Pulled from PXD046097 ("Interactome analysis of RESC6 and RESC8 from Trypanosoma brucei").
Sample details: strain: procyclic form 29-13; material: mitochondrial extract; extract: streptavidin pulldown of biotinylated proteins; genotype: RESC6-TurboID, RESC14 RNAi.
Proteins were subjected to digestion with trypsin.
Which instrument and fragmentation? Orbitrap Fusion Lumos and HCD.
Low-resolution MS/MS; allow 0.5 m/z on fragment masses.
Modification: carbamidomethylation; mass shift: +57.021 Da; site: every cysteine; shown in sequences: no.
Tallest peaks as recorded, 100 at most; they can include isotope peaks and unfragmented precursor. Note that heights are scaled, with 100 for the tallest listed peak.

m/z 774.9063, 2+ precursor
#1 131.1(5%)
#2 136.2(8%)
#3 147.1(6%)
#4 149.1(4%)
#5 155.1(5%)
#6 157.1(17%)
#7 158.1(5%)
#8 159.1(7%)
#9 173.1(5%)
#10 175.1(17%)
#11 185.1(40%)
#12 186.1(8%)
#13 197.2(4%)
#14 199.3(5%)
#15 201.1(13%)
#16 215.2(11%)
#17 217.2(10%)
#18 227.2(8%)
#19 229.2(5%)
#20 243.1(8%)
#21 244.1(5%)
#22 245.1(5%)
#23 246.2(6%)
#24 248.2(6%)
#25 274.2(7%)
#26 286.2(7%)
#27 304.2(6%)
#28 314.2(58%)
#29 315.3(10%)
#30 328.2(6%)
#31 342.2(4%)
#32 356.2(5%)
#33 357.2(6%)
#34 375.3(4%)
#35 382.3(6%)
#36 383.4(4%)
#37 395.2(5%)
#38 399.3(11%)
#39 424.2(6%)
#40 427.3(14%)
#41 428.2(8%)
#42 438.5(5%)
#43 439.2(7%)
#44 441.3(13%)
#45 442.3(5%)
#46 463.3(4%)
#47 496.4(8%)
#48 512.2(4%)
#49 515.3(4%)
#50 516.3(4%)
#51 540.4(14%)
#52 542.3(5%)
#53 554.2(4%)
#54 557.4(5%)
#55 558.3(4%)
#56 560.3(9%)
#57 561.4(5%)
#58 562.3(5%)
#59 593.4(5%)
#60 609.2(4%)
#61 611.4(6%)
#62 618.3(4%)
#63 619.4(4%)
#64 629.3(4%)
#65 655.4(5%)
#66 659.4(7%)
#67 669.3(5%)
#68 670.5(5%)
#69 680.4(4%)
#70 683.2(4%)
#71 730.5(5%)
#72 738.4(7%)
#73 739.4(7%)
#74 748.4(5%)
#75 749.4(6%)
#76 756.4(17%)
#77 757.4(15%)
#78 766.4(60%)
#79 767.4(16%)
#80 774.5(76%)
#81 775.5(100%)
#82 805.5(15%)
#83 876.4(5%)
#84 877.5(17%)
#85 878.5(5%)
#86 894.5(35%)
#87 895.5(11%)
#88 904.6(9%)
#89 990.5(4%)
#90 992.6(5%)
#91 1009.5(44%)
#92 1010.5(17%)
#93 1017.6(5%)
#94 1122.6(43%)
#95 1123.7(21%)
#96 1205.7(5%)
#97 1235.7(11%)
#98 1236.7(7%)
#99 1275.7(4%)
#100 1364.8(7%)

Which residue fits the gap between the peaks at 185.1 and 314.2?
Gap 129.1: glutamate (E), residue mass 129.0.

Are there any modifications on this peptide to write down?
The answer is no.

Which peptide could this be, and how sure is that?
{"LAEILDQPEVHER": 0.99}

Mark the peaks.
175.1 y1, 304.2 y2, 441.3 y3, 669.3 y5, 766.4 y6, 894.5 y7, 1009.5 y8, 1122.6 y9, 1235.7 y10, 618.3 y10^2, 1364.8 y11, 185.1 b2, 314.2 b3, 427.3 b4, 655.4 b6, 424.2 y3-NH3, 748.4 y6-H2O, 749.4 y6-NH3, 876.4 y7-H2O, 877.5 y7-NH3, 992.6 b9-NH3, 399.3 a4, 157.1 y1-H2O or a2, 540.4 y4 or b5, 442.3 y3 13C, 767.4 y6 13C, 878.5 y7-NH3 13C, 895.5 y7 13C, 1010.5 y8 13C, 1123.7 y9 13C, 1236.7 y10 13C